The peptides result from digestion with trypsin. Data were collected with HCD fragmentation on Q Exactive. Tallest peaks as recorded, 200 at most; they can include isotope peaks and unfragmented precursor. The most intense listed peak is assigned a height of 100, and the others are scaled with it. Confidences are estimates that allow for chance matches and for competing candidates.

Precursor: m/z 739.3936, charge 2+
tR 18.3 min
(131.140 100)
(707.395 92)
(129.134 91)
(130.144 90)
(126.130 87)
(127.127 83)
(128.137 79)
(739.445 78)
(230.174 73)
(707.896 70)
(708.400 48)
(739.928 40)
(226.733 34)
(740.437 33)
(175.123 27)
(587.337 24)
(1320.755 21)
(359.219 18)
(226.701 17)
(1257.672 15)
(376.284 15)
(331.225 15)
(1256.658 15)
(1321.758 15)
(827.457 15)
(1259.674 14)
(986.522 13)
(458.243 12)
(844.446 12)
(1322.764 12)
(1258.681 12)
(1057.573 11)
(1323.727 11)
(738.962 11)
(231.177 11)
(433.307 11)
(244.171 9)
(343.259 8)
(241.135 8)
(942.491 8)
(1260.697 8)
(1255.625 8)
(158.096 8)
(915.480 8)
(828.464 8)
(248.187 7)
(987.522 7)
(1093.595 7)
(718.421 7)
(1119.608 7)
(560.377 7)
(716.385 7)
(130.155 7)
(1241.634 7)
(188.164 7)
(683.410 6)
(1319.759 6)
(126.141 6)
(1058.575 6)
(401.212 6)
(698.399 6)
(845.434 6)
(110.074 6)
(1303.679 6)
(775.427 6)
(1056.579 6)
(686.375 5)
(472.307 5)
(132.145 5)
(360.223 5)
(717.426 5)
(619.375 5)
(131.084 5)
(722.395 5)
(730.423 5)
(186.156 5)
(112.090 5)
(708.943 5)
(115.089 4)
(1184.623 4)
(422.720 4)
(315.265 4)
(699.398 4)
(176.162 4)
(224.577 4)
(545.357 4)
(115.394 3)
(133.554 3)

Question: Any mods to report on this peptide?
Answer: Yes. Present: a TMT 6/10/11-plex tag on the N-terminus and oxidation on M10.

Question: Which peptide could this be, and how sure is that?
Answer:
1) (+229.16)-ELDEQAAAVM(+15.99)R 99%

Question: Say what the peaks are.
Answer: 112.090: imm(R-NH3) | 126.130: reporter ion | 127.127: reporter ion | 128.137: reporter ion | 129.134: reporter ion | 130.144: reporter ion | 131.140: reporter ion | 132.145: reporter ion iso1 | 158.096: y1-NH3 | 175.123: y1 | 230.174: whole tag | 231.177: whole tag iso1 | 331.225: a1 | 359.219: b1 | 360.223: b1 iso1 | 472.307: b2 | 587.337: b3 | 707.395: p-CH4SO 2+ | 707.896: p-CH4SO 2+ iso1 | 708.400: p-CH4SO 2+ iso2 | 716.385: b4 | 827.457: y8-CH4SO | 828.464: y8-CH4SO iso1 | 844.446: b5 | 915.480: b6 | 942.491: y9-CH4SO | 986.522: b7 | 987.522: b7 iso1 | 1057.573: b8 | 1058.575: b8 iso1 | 1303.679: b10

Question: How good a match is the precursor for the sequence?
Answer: Theoretical m/z = 739.3795, thus error = +19.0 ppm.